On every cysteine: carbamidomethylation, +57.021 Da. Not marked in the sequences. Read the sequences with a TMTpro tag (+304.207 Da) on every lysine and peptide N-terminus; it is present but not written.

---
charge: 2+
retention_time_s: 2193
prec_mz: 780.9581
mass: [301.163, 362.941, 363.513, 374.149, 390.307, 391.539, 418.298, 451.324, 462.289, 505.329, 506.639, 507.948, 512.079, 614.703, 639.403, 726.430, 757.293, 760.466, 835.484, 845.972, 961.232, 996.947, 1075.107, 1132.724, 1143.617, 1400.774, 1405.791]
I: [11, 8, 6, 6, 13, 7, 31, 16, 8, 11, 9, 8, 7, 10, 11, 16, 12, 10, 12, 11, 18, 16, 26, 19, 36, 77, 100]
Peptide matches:
* ISTGTASSTK [0.99]
PTMs: only the fixed ones
Calculated monoisotopic mass: 1559.9016 Da
Precursor error: +0.0 ppm
Share of listed intensity explained: 28%
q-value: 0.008
Protein: Cytospin-A (SPECC1L, Q69YQ0)
Location: 100-109
Neutral mass: 1559.902 Da
Explained peaks: 451.324 (y1 +K), 639.403 (y3 +ST), 726.430 (y4 +S), 1143.617 (y9), 418.298 (b1 +I), 505.329 (b2 +S), 835.484 (b6), 390.307 (a1)

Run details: Organism of origin: Homo sapiens. Sample conditions: run type: fraction series; extract: whole proteome (no phospho-enrichment); tmt channels: vehicle (DMSO) or ALK inhibitor (AL1), monoculture or coculture with fibroblasts, 4 replicates each; fraction: 18. Cleavage enzyme: trypsin. MS used: Q Exactive.